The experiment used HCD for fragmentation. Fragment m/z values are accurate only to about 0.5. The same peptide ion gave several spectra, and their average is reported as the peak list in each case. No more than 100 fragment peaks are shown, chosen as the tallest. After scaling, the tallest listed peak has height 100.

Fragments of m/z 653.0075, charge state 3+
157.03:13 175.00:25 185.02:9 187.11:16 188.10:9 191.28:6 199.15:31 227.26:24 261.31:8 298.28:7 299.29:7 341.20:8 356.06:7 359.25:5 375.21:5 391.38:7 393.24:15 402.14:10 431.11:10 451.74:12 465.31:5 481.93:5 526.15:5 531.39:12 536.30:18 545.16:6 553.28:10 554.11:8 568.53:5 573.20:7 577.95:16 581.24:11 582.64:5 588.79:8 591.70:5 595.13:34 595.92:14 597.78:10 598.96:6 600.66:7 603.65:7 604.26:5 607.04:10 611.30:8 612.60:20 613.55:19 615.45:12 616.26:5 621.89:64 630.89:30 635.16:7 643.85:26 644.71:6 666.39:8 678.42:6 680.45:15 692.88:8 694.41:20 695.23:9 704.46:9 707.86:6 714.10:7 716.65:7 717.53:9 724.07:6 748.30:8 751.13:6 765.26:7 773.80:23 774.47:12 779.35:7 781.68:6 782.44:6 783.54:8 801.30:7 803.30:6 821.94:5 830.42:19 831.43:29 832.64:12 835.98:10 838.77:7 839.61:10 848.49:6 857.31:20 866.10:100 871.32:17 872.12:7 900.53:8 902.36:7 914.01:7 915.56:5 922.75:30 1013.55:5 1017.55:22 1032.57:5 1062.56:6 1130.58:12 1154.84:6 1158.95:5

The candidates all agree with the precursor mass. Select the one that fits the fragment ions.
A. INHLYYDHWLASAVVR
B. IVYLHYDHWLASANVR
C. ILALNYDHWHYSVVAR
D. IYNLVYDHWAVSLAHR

(C)
Series b and y, matched ions: 8 for A, 3 for B, 17 for C and 8 for D.

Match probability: 99%
Ions assigned: 175.00 -> y1, 531.39 -> y5, 694.41 -> y6, 831.43 -> y7, 1017.55 -> y8, 773.80 -> y12(2+), 830.42 -> y13(2+), 866.10 -> y14(2+), 922.75 -> y15(2+), 615.45 -> y15(3+), 227.26 -> b2, 298.28 -> b3, 595.13 -> b15(3+), 199.15 -> a2, 577.95 -> y9(2+) or y14(3+), 695.23 -> y6 isotope